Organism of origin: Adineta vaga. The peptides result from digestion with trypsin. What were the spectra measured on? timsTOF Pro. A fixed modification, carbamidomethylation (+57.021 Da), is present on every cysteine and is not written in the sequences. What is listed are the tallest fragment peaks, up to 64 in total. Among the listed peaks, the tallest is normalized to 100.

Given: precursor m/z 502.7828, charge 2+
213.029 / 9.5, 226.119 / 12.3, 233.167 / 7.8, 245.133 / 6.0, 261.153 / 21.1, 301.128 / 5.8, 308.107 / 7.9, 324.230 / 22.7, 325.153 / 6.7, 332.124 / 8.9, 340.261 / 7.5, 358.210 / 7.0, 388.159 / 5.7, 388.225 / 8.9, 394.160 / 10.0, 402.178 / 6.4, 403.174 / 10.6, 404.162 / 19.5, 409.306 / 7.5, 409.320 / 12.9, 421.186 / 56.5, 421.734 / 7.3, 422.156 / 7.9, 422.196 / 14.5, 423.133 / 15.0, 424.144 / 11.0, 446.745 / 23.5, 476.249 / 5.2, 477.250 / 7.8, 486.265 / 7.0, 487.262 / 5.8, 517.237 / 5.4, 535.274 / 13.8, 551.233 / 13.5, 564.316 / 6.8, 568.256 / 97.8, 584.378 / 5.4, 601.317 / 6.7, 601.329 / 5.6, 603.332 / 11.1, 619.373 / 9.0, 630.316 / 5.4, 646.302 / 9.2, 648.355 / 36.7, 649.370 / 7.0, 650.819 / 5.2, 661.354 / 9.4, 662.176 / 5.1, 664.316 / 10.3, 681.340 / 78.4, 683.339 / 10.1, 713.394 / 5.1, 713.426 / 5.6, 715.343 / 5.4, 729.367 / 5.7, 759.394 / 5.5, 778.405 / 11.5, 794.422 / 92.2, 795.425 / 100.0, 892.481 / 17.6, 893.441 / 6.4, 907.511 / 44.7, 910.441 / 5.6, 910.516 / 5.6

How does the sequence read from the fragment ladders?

Neutral mass 1003.551 Da (precursor m/z 502.7828, 2+).

The y ions, taken from the C-terminus, build up from water plus a proton (19.018):
y2 261.153: +242.135 = possibly E + L/I, or K + N
y3 421.186: +160.033 = C(+57.02)
y4 568.256: +147.070 = F
y5 681.340: +113.084 = L/I
y6 794.422: +113.082 = L/I
y7 907.511: +113.089 = L/I
What is left from the last y ion to MH+: 97.05 = P

In the b series, reading runs from the N-terminus and begins at a proton (1.007):
b ion 324.230: +323.223 = unidentified residues
b ion 584.378: +260.148 = possibly F + L/I
Going from the last b ion to the whole peptide (MH+ minus water): 402.17 = unidentified residues

These singly charged ions give only part of the sequence: PLLLFC{242.135}. Leu and Ile weigh the same, so both are written L.

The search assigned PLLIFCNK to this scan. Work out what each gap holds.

NK weighs 242.138, for the gap of 242.135.
Peptide mass: 1003.552 Da (calculated).

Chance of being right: 99%
Interpreted peaks: 568.26 -> y4, 794.42 -> y6, 681.34 -> y5, 421.19 -> y3, 907.51 -> y7, 324.23 -> b3, 261.15 -> y2, 404.16 -> y3-NH3, 551.23 -> y4-NH3, 403.17 -> y3-H2O, 664.32 -> y5-NH3, 308.11 -> internal-FC, 340.26 -> internal-LLI, 584.38 -> b5